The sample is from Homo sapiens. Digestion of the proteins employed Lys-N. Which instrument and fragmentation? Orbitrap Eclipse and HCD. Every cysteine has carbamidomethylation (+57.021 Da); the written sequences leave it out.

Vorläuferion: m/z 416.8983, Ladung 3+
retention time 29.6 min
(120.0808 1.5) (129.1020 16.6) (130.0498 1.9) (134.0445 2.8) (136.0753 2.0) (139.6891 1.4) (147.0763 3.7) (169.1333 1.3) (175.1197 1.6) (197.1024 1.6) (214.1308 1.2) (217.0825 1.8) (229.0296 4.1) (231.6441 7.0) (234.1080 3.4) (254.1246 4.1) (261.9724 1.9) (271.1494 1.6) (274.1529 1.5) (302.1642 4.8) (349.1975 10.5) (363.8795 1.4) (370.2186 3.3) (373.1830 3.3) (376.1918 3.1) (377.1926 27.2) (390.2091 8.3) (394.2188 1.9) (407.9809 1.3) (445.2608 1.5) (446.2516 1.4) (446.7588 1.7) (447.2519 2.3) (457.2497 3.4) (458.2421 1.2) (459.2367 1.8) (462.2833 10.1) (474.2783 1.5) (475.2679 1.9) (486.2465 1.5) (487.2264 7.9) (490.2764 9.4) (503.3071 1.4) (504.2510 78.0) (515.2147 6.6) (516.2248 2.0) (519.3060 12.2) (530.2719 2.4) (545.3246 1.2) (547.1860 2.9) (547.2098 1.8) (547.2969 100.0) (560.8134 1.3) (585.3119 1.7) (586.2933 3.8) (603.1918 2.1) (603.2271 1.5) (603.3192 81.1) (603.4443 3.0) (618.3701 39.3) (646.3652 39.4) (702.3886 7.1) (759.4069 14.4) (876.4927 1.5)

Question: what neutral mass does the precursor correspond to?
Applying (m/z − 1.00728) × 3 yields 1247.673 Da.

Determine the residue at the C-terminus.
Residue: glutamine (Q).

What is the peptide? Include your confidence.
RGYIGVVNRSQ
Confidence: 99%

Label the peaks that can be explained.
mz,ion
147.0763,y1
234.1080,y2
390.2091,y3
504.2510,y4
603.3192,y5
302.1642,y5²⁺
702.3886,y6
759.4069,y7
214.1308,b2
377.1926,b3
490.2764,b4
547.2969,b5
274.1529,b5²⁺
646.3652,b6
130.0498,y1-NH3
217.0825,y2-NH3
373.1830,y3-NH3
486.2465,y4-H2O
487.2264,y4-NH3
585.3119,y5-H2O
586.2933,y5-NH3
197.1024,b2-NH3
530.2719,b5-NH3
349.1975,a3
462.2833,a4
519.3060,a5
618.3701,a6
271.1494,int. NR
370.2186,int. VNR
457.2497,int. VNRS
136.0753,imm Y

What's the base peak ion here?
It is b5 at m/z 547.2969: the first 5 residues (RGYIG), charge 1+.

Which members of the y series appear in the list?
y1, y2, y3, y4, y5, y6 and y7.

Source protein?
Dynamin-2 (DNM2, P50570), residues 229 to 239 (other genes whose proteins hold it: 1).